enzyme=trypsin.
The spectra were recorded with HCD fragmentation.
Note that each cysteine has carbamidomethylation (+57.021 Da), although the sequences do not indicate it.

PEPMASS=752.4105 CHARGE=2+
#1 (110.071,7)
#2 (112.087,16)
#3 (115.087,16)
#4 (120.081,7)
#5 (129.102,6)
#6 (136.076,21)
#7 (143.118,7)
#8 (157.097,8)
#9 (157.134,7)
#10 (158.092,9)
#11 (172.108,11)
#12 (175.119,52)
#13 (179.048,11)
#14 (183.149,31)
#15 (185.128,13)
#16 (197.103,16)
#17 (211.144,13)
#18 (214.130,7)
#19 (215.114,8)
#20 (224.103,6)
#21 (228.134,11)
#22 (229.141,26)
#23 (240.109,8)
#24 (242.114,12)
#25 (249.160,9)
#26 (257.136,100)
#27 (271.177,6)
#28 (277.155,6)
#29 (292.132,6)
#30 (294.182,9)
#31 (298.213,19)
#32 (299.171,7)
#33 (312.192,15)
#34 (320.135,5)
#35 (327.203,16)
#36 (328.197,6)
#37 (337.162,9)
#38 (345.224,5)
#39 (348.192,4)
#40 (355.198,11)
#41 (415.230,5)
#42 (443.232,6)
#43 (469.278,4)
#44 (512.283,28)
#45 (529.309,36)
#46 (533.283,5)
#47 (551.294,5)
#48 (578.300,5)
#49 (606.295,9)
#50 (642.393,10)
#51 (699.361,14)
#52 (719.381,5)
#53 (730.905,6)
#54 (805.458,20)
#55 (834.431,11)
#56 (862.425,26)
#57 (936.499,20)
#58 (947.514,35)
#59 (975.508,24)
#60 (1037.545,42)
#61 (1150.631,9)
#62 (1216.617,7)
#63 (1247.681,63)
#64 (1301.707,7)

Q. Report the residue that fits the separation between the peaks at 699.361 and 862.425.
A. The observed gap, 163.064, agrees with the residue mass of tyrosine (Y), 163.063.

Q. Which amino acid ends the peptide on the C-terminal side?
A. The residue is arginine (R).

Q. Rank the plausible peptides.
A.
#1 [Carbamyl]-GRPITMYIPSGIR	99%

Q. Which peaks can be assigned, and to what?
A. 175.119 [y1]; 345.224 [y3]; 529.309 [y5]; 642.393 [y6]; 805.458 [y7]; 936.499 [y8]; 1037.545 [y9]; 1150.631 [y10]; 1247.681 [y11]; 257.136 [b2]; 699.361 [b6]; 862.425 [b7]; 975.508 [b8]; 1216.617 [b11]; 158.092 [y1-17]; 271.177 [y2-17]; 328.197 [y3-17]; 415.230 [y4-17]; 512.283 [y5-17]; 240.109 [b2-17]; 337.162 [b3-17]; 551.294 [b5-17]; 229.141 [a2]; 834.431 [a7]; 947.514 [a8]; 183.149 [internal PI-28]; 211.144 [internal PI]; 224.103 [internal PSG-18]; 242.114 [internal PSG]; 249.160 [internal YI-28]; 277.155 [internal YI]; 294.182 [internal PIT-18]; 312.192 [internal PIT]; 355.198 [internal IPSG]; 443.232 [internal PITM]; 606.295 [internal PITMY]; 719.381 [internal PITMYI]; 112.087 [imm R-17]; 136.076 [imm Y]